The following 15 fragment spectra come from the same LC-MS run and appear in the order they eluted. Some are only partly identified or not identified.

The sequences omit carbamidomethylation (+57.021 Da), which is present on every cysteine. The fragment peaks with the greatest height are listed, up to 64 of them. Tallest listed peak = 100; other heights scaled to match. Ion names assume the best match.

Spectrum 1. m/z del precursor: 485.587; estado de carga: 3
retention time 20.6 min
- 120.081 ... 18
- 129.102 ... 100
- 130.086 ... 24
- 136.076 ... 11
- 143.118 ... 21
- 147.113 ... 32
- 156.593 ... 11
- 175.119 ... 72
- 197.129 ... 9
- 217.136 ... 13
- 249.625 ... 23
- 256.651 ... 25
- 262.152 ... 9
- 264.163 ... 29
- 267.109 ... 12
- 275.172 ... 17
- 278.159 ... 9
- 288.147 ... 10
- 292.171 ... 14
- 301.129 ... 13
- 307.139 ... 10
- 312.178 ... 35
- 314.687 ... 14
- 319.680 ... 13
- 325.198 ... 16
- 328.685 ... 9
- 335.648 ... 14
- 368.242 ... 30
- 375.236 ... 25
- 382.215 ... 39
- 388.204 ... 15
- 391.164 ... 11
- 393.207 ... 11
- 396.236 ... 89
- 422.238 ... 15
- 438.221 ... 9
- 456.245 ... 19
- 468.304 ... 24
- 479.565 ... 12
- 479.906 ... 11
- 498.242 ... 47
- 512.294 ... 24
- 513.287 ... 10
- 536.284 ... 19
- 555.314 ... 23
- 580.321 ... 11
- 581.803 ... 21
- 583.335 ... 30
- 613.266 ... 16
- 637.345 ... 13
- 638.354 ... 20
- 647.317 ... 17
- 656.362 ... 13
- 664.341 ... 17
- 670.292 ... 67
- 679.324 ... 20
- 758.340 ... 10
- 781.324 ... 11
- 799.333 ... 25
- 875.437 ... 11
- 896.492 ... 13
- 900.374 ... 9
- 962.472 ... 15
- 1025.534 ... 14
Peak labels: {"immonium F": 120.081, "y1-H2O": 129.102, "y1-NH3": 130.086, "y1": 147.113, "y3": 275.172, "b3": 325.198, "a4": 368.242, "b4": 396.236, "y4": 422.238, "y9^2": 438.221, "y5": 536.284, "b6": 580.321, "b7": 637.345, "y6-NH3": 647.317, "y6": 664.341, "y9": 875.437, "y10": 962.472}
Best hit: RPAAPSGT(-18.01)AQNFGAK [85%]
Formula: C63H99N21O19
Monoisotopic mass: 1453.7426 Da
Intensity explained: 33%
Backbone bonds with an ion: 10 of 14
Precursor neutral mass: 1453.739 Da

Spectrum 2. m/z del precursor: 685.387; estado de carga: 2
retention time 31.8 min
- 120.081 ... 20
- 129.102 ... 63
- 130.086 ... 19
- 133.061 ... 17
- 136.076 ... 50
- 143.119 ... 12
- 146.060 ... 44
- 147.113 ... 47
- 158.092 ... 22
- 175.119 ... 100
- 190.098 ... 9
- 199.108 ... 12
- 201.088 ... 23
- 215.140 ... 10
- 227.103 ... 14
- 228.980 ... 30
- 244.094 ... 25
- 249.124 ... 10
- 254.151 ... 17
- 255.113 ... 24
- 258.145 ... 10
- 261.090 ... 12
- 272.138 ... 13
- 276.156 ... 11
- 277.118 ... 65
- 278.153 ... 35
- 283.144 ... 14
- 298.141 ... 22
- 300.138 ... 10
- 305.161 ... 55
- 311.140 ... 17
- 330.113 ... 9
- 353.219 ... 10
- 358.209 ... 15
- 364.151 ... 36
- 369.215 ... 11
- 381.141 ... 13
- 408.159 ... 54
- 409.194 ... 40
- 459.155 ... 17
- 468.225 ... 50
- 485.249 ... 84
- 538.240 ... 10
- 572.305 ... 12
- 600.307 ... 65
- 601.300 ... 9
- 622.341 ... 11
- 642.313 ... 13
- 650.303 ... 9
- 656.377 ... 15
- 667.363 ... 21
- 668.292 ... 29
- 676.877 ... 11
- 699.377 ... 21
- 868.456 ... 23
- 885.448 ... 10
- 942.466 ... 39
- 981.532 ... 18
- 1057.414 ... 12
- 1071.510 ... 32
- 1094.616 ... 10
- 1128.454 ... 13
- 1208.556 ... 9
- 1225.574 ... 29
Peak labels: none made
Best hit: no peptide assigned
Precursor neutral mass: 1368.759 Da

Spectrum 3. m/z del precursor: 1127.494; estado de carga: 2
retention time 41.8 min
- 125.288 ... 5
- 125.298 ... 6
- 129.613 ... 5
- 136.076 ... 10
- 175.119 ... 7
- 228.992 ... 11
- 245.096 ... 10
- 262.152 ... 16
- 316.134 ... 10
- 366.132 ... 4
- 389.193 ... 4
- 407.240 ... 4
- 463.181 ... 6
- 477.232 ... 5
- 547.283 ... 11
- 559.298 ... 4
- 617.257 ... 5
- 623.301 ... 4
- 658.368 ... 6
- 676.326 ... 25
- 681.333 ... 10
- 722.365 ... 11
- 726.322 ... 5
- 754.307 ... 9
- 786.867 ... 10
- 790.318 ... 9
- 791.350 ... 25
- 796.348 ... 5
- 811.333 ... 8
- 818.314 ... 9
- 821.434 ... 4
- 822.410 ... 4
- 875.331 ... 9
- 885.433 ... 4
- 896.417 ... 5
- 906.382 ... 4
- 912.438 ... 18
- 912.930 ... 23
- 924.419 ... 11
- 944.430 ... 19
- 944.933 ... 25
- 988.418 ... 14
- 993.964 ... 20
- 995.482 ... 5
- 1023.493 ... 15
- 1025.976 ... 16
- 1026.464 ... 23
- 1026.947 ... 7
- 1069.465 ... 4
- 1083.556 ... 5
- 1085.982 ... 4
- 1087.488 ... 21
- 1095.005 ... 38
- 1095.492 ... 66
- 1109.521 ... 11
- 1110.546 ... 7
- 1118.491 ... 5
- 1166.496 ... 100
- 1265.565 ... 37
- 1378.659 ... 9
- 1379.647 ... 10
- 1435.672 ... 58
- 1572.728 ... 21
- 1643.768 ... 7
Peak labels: {"immonium Y": 136.076, "y1": 175.119, "y2": 262.152, "int PM(+15.99)A": 316.134, "y5": 547.283, "y6": 676.326, "y7": 791.350, "y8": 906.382, "b9-CH4SO": 924.419, "b9": 988.418, "b10-CH4SO": 1023.493, "b10": 1087.488, "y10": 1166.496, "y11": 1265.565}
Best hit: SEYPM(+15.99)AHGVVPYDDEGVESR via the M+1 peak [85%]
Formula: C96H141N25O36S
Monoisotopic mass: 2251.9692 Da
Intensity explained: 34%
Backbone bonds with an ion: 8 of 19
Precursor neutral mass: 2252.973 Da (M+1 peak)

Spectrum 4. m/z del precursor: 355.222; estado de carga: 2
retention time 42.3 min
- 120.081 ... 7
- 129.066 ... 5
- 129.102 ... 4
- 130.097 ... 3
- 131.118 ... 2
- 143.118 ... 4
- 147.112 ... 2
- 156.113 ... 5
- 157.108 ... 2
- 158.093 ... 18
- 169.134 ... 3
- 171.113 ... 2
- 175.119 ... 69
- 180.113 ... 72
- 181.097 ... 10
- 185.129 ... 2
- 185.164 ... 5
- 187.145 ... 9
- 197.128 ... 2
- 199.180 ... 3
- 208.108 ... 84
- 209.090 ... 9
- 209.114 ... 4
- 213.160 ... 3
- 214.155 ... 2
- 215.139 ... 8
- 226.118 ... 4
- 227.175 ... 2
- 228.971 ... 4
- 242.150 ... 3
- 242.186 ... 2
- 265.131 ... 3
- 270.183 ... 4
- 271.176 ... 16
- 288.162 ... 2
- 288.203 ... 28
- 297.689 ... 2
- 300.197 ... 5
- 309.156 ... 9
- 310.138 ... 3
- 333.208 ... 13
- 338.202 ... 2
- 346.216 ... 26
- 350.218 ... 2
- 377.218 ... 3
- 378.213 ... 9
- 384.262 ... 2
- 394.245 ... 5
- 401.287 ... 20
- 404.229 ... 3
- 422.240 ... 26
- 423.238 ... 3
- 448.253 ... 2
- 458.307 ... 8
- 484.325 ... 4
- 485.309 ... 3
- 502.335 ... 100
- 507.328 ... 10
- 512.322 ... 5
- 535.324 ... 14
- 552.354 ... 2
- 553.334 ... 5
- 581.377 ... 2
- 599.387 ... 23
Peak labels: none made
Best hit: unassigned
Precursor neutral mass: 708.429 Da

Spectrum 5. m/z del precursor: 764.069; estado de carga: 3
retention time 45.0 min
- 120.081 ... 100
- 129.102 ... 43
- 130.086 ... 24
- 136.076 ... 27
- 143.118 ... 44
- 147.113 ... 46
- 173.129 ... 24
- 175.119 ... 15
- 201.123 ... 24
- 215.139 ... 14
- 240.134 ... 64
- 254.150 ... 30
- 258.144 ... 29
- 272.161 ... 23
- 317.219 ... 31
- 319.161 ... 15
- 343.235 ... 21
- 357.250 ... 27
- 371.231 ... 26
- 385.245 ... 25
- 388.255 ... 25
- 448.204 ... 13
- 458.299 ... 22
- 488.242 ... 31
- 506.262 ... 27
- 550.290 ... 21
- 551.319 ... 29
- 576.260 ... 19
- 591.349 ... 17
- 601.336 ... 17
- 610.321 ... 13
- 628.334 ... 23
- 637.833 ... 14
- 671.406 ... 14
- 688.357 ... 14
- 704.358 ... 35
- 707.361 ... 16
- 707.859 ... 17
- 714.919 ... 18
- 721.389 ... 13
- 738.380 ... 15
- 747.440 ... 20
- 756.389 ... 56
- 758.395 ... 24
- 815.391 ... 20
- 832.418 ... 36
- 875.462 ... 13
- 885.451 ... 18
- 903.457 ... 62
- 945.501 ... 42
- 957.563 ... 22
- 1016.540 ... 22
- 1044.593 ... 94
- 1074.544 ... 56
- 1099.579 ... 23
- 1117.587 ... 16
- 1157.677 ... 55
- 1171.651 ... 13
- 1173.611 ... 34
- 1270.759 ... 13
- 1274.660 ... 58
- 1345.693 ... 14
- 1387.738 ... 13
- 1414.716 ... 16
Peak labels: {"immonium F": 120.081, "y1-H2O": 129.102, "y1-NH3": 130.086, "y1": 147.113, "int TV-CO": 173.129, "int TV": 201.123, "int IT": 215.139, "b2-H2O": 254.150, "b2": 272.161, "y3": 319.161, "a3": 357.250, "b3": 385.245, "y4": 448.204, "b10-H2O^2": 550.290, "y5": 576.260, "b6-H2O": 610.321, "b6": 628.334, "y11^2": 637.833, "y6": 704.358, "b13-NH3^2": 721.389, "b7-H2O": 738.380, "b7": 756.389, "precursor-NH3^3": 758.395, "y7-NH3": 815.391, "y7": 832.418, "a8": 875.462, "b8-H2O": 885.451, "b8": 903.457, "y8": 945.501, "b9": 1016.540, "y9": 1074.544, "b10-H2O": 1099.579, "b10": 1117.587, "y10": 1173.611, "y11": 1274.660, "b12": 1345.693, "y12": 1387.738}
Best hit: EK(+14.02)LGADQFITVEIQKQEGDK [40%] / EKLGAD(+14.02)QFITVEIQKQEGDK [35%] / E(+14.02)KLGADQFITVEIQKQEGDK [10%]
Too few site-determining ions to place the modification firmly.
Precursor neutral mass: 2289.185 Da

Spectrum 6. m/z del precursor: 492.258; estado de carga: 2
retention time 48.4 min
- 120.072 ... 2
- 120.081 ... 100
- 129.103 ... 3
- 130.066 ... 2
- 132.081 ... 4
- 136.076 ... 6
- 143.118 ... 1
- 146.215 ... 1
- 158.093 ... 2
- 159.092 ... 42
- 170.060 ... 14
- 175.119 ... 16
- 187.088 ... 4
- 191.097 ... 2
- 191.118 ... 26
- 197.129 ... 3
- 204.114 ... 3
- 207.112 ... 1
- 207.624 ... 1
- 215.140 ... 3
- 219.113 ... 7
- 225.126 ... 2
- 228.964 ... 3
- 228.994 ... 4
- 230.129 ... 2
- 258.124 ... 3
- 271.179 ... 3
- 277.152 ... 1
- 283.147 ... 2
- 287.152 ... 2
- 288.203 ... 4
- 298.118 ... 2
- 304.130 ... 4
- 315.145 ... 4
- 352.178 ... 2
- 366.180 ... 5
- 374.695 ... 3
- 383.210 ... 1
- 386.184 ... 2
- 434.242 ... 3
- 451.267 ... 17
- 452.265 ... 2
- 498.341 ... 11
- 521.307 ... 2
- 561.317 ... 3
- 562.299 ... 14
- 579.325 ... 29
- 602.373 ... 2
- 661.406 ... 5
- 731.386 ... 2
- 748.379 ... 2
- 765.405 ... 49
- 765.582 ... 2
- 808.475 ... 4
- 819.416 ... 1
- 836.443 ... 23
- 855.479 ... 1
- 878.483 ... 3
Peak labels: none made
Best hit: none found
Precursor neutral mass: 982.501 Da

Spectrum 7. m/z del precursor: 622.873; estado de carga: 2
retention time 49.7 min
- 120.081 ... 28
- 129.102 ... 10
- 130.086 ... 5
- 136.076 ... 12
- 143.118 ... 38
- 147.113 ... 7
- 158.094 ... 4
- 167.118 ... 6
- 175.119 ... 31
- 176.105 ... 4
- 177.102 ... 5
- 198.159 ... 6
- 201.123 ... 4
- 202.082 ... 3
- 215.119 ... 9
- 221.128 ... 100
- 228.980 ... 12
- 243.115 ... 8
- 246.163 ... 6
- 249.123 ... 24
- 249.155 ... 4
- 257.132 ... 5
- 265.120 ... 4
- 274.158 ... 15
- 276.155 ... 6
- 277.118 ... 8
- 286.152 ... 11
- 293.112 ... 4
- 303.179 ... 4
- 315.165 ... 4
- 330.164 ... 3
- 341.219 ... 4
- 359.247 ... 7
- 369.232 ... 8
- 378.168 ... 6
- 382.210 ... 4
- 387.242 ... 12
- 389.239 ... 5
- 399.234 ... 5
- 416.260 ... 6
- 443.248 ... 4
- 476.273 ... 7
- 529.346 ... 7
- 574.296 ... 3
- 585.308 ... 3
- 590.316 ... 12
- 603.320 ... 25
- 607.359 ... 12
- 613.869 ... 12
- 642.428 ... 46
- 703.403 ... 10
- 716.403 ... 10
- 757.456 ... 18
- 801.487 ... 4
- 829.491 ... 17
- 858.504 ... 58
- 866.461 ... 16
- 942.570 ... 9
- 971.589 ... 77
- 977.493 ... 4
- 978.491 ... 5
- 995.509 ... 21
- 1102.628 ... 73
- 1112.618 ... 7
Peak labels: none made
Best hit: no confident match
Precursor neutral mass: 1243.731 Da

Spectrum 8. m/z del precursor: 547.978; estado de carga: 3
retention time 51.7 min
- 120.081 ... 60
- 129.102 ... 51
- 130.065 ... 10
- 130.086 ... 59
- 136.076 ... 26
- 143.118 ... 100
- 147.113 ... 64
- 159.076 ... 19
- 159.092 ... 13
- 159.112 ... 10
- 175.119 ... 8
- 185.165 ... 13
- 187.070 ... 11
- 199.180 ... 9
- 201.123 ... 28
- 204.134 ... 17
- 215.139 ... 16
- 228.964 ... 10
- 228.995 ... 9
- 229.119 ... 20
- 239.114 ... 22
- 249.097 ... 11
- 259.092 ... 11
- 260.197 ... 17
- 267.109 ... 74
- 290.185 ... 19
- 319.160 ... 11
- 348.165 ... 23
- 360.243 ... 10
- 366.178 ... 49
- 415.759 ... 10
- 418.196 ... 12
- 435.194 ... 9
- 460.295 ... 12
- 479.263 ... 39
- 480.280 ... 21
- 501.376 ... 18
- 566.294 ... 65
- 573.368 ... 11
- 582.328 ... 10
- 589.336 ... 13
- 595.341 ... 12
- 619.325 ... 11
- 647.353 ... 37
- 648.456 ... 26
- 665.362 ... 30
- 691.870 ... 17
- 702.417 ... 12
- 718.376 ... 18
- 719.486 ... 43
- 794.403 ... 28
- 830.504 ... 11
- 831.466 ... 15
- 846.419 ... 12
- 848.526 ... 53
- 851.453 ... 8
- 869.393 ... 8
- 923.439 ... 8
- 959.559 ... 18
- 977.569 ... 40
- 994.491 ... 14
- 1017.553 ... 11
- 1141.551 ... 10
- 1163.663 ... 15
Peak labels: {"immonium F": 120.081, "y1-H2O": 129.102, "y1-NH3": 130.086, "y1": 147.113, "int LS": 201.123, "int EV": 229.119, "a2": 239.114, "b2-H2O": 249.097, "int EE": 259.092, "y2": 260.197, "b2": 267.109, "int FK(+14.02)": 290.185, "b3-H2O": 348.165, "y6^2": 360.243, "b3": 366.178, "y7-H2O^2": 415.759, "int AFK(+14.02)V": 460.295, "b4": 479.263, "y8-H2O^2": 480.280, "y4": 501.376, "b5": 566.294, "b6-H2O": 647.353, "b6": 665.362, "b12^2": 691.870, "y6": 719.486, "b7": 794.403, "y7-H2O": 830.504, "y7": 848.526, "b8": 923.439, "y8-H2O": 959.559, "y8": 977.569, "b9": 994.491, "b10": 1141.551, "y10": 1163.663}
Best hit: HEVLSVEEAFK(+14.02)VLK [90%]
Formula: C76H124N18O22
Monoisotopic mass: 1640.9138 Da
Intensity explained: 68%
Backbone bonds with an ion: 11 of 13
Precursor neutral mass: 1640.912 Da

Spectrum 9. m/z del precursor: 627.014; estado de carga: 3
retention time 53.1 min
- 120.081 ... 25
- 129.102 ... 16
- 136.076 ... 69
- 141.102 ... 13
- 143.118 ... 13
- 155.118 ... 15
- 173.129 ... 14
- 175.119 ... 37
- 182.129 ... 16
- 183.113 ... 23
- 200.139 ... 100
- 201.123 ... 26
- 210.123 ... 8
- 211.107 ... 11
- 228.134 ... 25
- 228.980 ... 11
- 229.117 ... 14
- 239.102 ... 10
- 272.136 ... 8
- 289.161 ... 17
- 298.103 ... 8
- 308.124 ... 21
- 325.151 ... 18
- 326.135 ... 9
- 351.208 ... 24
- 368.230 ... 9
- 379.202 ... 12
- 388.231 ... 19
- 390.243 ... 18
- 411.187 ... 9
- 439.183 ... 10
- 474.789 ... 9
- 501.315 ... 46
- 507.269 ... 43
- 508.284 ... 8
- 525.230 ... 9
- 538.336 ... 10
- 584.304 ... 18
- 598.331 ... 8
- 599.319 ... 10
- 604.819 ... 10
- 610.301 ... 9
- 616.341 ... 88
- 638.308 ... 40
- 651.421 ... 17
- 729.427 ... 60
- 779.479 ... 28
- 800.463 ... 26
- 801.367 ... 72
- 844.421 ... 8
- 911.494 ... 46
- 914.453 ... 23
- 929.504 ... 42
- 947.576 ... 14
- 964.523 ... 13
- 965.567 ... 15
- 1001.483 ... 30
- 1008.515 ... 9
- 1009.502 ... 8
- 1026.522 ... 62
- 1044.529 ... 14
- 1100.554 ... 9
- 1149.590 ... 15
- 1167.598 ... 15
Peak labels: {"immonium F": 120.081, "immonium Y": 136.076, "a2": 141.102, "y1": 175.119, "int PQK(+14.02)": 368.230, "b7^2": 390.243, "y4": 507.269, "b5": 538.336, "y5": 638.308, "b6": 651.421, "b7": 779.479, "y6": 801.367, "y7": 914.453, "b9-H2O": 947.576, "b9": 965.567, "y8": 1001.483, "y9": 1100.554}
Best hit: APQK(+14.02)VLQVSIYMGQFR [50%]
Precursor neutral mass: 1878.020 Da

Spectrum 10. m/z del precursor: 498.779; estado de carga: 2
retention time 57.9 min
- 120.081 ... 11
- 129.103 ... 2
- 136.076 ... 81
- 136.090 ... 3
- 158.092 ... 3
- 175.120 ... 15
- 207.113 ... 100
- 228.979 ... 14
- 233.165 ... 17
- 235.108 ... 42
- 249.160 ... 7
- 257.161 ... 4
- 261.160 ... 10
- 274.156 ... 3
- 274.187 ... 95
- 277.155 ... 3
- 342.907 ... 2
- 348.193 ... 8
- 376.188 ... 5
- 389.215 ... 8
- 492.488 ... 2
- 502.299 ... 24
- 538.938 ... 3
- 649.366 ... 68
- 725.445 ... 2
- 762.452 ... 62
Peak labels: none made
Best hit: no reliable match
Precursor neutral mass: 995.543 Da

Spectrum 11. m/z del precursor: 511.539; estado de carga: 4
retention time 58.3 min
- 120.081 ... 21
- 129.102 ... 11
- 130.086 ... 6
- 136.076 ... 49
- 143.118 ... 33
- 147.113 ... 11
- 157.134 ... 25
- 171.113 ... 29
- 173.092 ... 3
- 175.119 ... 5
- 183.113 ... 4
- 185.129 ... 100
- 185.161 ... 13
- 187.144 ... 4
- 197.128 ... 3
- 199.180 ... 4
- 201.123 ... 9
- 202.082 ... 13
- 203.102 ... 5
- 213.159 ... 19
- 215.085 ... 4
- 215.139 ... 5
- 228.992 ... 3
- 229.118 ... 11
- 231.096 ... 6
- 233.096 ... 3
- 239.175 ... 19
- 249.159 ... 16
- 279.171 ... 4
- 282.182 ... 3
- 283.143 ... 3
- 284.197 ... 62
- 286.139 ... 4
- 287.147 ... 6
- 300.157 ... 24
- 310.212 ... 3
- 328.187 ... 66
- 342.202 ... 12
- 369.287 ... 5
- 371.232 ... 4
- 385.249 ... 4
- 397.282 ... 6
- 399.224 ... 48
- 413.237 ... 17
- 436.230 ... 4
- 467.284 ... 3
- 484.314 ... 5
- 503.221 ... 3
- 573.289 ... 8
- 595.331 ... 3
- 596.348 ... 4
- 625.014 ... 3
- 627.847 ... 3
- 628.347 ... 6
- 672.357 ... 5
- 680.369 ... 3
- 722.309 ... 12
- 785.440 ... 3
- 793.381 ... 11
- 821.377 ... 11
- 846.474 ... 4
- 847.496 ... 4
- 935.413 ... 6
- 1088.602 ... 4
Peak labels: {"immonium F": 120.081, "immonium Y": 136.076, "a2": 143.118, "b2": 171.113, "y1": 175.119, "int LGI": 284.197, "y4^2": 287.147, "int VAE": 300.157, "int ELV": 342.202, "int VAEI": 413.237, "y3": 436.230, "y4": 573.289, "y16^3": 625.014, "y11^2": 627.847, "y5": 672.357, "y6": 785.440, "b8": 846.474}
Best hit: AVAEIYK(+14.02)GLGIELVHNFR [25%] / AVAE(+14.02)IYKGLGIELVHNFR [10%]
Too few site-determining ions to place the modification firmly.
Precursor neutral mass: 2042.127 Da

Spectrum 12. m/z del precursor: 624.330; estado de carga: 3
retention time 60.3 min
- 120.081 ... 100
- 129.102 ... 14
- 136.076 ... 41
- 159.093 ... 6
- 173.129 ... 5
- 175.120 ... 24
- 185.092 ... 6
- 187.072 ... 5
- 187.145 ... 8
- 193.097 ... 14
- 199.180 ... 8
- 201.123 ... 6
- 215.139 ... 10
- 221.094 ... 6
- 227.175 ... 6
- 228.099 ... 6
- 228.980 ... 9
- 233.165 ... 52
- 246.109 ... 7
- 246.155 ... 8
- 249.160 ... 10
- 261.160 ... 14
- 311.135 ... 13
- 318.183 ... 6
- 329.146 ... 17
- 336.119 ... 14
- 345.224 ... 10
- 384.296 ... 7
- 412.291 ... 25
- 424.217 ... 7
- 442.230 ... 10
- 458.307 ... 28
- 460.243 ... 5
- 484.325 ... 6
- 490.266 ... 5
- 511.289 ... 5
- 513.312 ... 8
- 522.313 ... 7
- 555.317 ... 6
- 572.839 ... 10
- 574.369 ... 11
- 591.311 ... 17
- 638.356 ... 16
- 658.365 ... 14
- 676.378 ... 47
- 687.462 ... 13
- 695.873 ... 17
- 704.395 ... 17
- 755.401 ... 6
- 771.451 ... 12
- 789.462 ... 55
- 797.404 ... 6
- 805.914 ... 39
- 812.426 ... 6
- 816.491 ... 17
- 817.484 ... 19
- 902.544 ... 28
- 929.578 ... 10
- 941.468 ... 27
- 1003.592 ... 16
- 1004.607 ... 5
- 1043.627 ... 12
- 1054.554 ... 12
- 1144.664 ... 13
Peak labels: {"immonium F": 120.081, "immonium Y": 136.076, "y1": 175.120, "int GY-CO": 193.097, "int GY": 221.094, "a2": 233.165, "b2": 261.160, "b3": 318.183, "int GYD": 336.119, "y9-H2O^2": 513.312, "y9^2": 522.313, "y10^2": 572.839, "y5": 574.369, "y11^2": 638.356, "y6": 687.462, "y12^2": 695.873, "y14-NH3^2": 797.404, "y14^2": 805.914, "y7": 816.491, "y8": 929.578, "y9": 1043.627, "y10": 1144.664}
Best hit: FLGYDMTNLEIAK(+14.02)VSR [85%]
Formula: C84H135N21O25S
Monoisotopic mass: 1869.9659 Da
Intensity explained: 45%
Backbone bonds with an ion: 11 of 15
Precursor neutral mass: 1869.968 Da

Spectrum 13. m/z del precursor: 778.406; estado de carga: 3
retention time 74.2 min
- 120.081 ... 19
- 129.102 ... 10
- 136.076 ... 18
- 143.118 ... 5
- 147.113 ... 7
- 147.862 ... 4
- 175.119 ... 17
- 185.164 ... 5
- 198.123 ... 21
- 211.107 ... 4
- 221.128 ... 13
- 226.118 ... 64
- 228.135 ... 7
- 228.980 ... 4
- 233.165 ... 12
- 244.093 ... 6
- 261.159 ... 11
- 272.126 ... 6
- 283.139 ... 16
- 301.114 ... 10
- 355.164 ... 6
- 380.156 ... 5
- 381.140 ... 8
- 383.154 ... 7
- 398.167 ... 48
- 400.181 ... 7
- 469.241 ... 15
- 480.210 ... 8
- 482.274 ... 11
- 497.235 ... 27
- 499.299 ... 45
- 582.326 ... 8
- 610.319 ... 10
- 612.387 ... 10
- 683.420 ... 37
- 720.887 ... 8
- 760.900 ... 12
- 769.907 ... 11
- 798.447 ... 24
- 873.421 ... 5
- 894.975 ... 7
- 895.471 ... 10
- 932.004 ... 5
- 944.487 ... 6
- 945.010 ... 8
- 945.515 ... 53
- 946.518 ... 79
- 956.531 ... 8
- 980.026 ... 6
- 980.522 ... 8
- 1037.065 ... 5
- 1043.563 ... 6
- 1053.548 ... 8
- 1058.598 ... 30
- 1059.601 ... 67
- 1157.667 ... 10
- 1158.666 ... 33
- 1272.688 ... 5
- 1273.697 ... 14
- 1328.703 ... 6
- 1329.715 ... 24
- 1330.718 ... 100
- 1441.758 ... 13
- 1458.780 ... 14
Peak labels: none made
Best hit: no confident match
Precursor neutral mass: 2332.196 Da

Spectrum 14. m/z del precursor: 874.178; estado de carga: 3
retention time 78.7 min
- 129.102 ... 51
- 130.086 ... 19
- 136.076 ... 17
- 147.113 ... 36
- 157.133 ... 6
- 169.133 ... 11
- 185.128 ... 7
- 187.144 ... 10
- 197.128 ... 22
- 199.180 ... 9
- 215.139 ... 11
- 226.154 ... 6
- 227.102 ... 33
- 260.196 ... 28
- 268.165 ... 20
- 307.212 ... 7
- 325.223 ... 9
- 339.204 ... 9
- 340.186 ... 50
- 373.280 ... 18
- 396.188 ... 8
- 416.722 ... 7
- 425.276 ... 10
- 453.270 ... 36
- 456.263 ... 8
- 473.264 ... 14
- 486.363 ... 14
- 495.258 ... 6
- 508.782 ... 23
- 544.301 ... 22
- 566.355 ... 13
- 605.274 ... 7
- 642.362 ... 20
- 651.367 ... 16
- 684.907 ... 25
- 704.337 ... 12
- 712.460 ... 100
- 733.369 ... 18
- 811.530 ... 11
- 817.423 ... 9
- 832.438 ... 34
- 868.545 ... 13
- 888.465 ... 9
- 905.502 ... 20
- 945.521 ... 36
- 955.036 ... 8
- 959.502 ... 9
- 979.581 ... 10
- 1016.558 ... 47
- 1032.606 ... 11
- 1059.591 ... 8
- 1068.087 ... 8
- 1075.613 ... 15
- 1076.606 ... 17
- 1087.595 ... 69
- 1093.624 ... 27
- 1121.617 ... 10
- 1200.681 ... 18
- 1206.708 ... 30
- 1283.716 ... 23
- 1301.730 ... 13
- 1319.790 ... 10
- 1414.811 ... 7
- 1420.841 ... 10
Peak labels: {"y1-H2O": 129.102, "y1-NH3": 130.086, "immonium Y": 136.076, "y1": 147.113, "int LA-CO": 157.133, "int PV-CO": 169.133, "int LA": 185.128, "y3^2": 187.144, "int PV": 197.128, "int LT": 215.139, "b2": 226.154, "int PE": 227.102, "y2": 260.196, "b3-H2O": 307.212, "b3": 325.223, "int PEI": 340.186, "y3": 373.280, "int LN(-17.03)QG": 396.188, "b7^2": 416.722, "int PEII": 453.270, "b4": 456.263, "b8^2": 473.264, "y4": 486.363, "b9^2": 508.782, "b10^2": 544.301, "int PEIII": 566.355, "int PVMNY": 605.274, "b12-H2O^2": 642.362, "b12^2": 651.367, "y6": 712.460, "b6": 733.369, "y7": 811.530, "b7": 832.438, "y8": 868.545, "b17^2": 905.502, "b8": 945.521, "b18^2": 955.036, "y9-NH3": 979.581, "b9": 1016.558, "b20^2": 1068.087, "y10-H2O": 1075.613, "y10-NH3": 1076.606, "b10": 1087.595, "y10": 1093.624, "b11": 1200.681, "y11": 1206.708, "b12-H2O": 1283.716, "b12": 1301.730, "y12": 1319.790, "b13": 1414.811, "y13": 1420.841}
Best hit: KPVMNYVLAALTLLN(-17.03)QGVPEIIIK [40%] / KPVMNYVLAALTLLNQ(-17.03)GVPEIIIK [30%]
Too few site-determining ions to place the modification firmly.
Precursor neutral mass: 2619.512 Da

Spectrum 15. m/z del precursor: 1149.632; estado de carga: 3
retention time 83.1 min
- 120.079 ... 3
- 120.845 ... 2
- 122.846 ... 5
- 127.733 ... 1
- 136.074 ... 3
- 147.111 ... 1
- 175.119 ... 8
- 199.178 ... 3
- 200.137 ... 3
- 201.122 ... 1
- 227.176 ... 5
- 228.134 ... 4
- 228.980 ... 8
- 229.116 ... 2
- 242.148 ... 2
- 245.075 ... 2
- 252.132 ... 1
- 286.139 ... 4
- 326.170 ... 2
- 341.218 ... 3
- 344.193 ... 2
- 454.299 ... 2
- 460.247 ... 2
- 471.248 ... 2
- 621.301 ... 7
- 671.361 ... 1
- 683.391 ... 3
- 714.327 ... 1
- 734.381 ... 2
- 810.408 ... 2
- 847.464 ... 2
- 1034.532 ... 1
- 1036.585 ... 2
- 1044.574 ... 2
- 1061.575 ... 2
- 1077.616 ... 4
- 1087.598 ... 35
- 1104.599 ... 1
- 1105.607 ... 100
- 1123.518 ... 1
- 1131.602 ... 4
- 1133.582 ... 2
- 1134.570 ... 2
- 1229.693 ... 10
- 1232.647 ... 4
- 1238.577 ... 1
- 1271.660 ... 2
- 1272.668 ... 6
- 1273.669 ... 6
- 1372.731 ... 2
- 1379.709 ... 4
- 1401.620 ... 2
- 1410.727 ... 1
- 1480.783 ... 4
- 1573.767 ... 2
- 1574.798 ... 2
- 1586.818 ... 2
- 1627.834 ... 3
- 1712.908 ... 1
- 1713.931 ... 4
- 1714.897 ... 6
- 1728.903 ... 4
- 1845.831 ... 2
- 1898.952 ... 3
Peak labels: {"immonium F": 120.079, "immonium Y": 136.074, "y1": 175.119, "b2": 242.148, "y5": 621.301, "y6": 734.381, "y7": 847.464, "y9-NH3": 1044.574, "y11": 1229.693, "y27^2": 1480.783, "y14": 1586.818}
Best hit: QLIMVGPLALFTVYAEIEDLPATILLPYADR via the M+1 peak [75%]
Precursor neutral mass: 3445.874 Da (M+1 peak)

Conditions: Recorded for this sample: organism: Metallosphaera javensis; material: whole cells; treatment: none (host monoculture). Proteolytic enzyme: trypsin. Spectra were recorded on Orbitrap Exploris 480 using HCD fragmentation.